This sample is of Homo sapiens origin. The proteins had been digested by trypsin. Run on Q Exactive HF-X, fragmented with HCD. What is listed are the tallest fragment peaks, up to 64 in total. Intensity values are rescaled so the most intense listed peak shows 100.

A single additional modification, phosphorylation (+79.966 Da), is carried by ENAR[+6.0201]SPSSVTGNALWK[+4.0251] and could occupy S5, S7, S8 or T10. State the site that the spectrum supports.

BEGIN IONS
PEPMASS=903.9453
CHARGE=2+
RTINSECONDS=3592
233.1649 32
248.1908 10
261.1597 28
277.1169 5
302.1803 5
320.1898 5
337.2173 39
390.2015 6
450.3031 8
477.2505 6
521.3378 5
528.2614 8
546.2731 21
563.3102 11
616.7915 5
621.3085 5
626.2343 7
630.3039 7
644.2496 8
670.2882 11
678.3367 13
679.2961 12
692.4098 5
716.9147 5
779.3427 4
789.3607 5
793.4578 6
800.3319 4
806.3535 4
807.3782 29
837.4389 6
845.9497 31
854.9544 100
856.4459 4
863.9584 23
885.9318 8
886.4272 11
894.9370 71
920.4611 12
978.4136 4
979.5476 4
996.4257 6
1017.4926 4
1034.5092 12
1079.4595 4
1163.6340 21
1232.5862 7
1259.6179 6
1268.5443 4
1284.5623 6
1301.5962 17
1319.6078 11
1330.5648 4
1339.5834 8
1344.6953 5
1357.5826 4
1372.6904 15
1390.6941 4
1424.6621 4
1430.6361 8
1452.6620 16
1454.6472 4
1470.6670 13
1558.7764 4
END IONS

The modification is located at S5, i.e. ENAR[+6.0201]S[+79.9663]PSSVTGNALWK[+4.0251]. b_5 at 644.2496 and y_11 at 1163.6340: consistent with S5, not with S7. The ions b_5 at 644.2496, y_9 at 979.5476 and y_11 at 1163.6340 fit S5 and not S8. Evidence: b_5 at 644.2496, y_7 at 793.4578 and y_11 at 1163.6340. Fits S5. Does not fit T10.

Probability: 99%
Fragment ions:
p-H3PO4 2+: 854.9544
p-H2O 2+: 894.9370
y_2: 337.2173
b_5-H3PO4: 546.2731
y_11: 1163.6340
b_14-H2O: 1452.6620
b_14-H3PO4: 1372.6904
b_14: 1470.6670
b_13 2+: 679.2961
b_13-H2O 2+: 670.2882
y_3: 450.3031
b_5: 644.2496
b_13-H2O: 1339.5834
b_5-H2O: 626.2343
b_13-H3PO4 2+: 630.3039
b_9-H2O: 996.4257
y_7: 793.4578
b_4: 477.2505
b_13-H3PO4: 1259.6179
y_4: 521.3378
y_2-NH3: 320.1898
b_13: 1357.5826
b_15-H3PO4: 1558.7764
y_9: 979.5476
b_12-H2O: 1268.5443